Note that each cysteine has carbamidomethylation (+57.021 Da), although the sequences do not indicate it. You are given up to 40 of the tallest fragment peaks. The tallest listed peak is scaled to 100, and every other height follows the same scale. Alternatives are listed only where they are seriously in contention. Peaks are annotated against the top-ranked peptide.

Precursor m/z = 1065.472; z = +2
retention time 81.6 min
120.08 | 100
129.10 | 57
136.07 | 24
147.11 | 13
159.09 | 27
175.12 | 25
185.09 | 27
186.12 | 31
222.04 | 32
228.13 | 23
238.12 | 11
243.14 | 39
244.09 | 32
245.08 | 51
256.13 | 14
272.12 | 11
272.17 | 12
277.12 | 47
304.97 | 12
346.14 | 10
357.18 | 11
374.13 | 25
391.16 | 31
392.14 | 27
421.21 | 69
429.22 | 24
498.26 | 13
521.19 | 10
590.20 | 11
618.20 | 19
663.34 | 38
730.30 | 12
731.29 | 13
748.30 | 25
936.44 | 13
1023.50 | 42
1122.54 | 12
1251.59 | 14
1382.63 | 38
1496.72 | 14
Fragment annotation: 421.21 is y4, 663.34 is y7 +GGK, 936.44 is y9 +SW, 1023.50 is y10 +S, 1122.54 is y11 +V, 1251.59 is y12 +E, 1382.63 is y13 +M, 245.08 is b2 +ED, 392.14 is b3 +F, 521.19 is b4 +E, 748.30 is b6 +NI, 374.13 is b3-H2O, 618.20 is b5-NH3, 730.30 is b6-H2O, 731.29 is b6-NH3, 185.09 is internal PS, 186.12 is internal GK, 228.13 is internal NI, 238.12 is internal PSA-H2O, 243.14 is internal GGK, 244.09 is internal EN, 256.13 is internal PSA, 357.18 is internal ENI, 391.16 is internal FEN, 429.22 is internal WGGK, 120.08 is F immonium, 159.09 is W immonium
Likeliest peptide: EDFENIMEVSSWGGKPSAF, probability 99%
Modifications: none | Chemical formula: C95H136N22O32S | Theoretical neutral mass: 2128.9412 Da | Backbone bonds with an ion: 10 of 18 | Protein: Replication factor C subunit 1 (Rfc1, P35601) | Residues: 1017-1035 | Protein's organism: Mus musculus | Residues whose order the peaks leave open: E1-D2, N5-I6, S11-W12, G13-K15, P16-F19

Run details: Sample organism: Mus musculus. Sample details: material: male germ cells; fraction: fraction 1. Digested with trypsin. Mass spectrometer Q Exactive HF, fragmentation HCD.